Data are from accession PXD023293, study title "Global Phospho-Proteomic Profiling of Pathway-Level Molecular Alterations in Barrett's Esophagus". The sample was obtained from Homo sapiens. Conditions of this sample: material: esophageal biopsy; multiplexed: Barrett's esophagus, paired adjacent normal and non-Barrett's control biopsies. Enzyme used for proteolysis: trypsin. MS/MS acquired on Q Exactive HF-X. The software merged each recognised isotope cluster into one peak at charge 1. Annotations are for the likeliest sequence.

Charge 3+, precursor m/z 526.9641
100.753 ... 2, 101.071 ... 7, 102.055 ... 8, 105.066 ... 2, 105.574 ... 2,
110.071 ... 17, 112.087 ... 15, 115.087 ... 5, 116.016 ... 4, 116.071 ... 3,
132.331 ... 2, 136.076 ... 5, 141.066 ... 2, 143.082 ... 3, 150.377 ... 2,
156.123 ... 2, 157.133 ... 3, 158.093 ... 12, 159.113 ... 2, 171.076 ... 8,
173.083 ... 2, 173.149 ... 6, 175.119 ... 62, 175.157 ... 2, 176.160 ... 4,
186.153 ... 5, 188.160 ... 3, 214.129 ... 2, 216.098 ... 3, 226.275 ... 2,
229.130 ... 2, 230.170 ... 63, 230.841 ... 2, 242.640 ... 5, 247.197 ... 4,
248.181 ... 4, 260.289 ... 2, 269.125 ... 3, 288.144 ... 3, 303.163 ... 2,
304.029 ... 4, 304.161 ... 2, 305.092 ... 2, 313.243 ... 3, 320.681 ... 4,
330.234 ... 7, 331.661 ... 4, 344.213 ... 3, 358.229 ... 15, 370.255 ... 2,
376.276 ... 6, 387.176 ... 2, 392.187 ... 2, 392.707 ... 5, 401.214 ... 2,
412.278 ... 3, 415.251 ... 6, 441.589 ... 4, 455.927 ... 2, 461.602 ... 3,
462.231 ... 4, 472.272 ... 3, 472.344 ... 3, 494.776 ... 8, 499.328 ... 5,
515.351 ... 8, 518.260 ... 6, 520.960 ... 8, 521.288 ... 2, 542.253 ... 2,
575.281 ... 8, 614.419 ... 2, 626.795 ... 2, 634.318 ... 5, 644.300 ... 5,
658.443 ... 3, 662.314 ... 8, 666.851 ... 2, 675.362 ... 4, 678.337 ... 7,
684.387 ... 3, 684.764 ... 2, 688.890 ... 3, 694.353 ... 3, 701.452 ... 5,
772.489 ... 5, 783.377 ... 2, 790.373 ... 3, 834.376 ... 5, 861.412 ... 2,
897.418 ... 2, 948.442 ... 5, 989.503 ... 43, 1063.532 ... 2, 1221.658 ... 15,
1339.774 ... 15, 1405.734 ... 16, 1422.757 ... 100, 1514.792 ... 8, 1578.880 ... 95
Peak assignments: 1578.880 = parent+, 230.170 = cleaved tag, 175.119 = y1+, 358.229 = b1+, 112.087 = immonium R-NH3, 1221.658 = y9+, 158.093 = y1-NH3+, 515.351 = y2-NH3+, 662.314 = b4+, 575.281 = b3+, 520.960 = parent-H2O+++, 101.071 = immonium Q, 330.234 = a1+, 518.260 = b2+, 701.452 = y4-NH3+, 644.300 = b4-H2O+, 948.442 = b7+, 772.489 = y5-NH3+, 634.318 = a4+, 790.373 = b5+, 614.419 = y3-NH3+, 521.288 = parent-NH3+++, 861.412 = b6+, 305.092 = int C[+57.0215]GS
Peptide call: [+229.1629]-QC[+57.0215]GSQASVK[+229.1629]R, confident, 99%
Calculated mass: 1577.8714 Da; Mass error: -0.6 ppm; Bonds covered: 8 of 9; Protein: Conserved oligomeric Golgi complex subunit 2 (COG2, Q14746); Position in protein: 357-366; Taxon: Homo sapiens; Measured neutral mass: 1577.870 Da; Residues the ladder does not order: V8-K9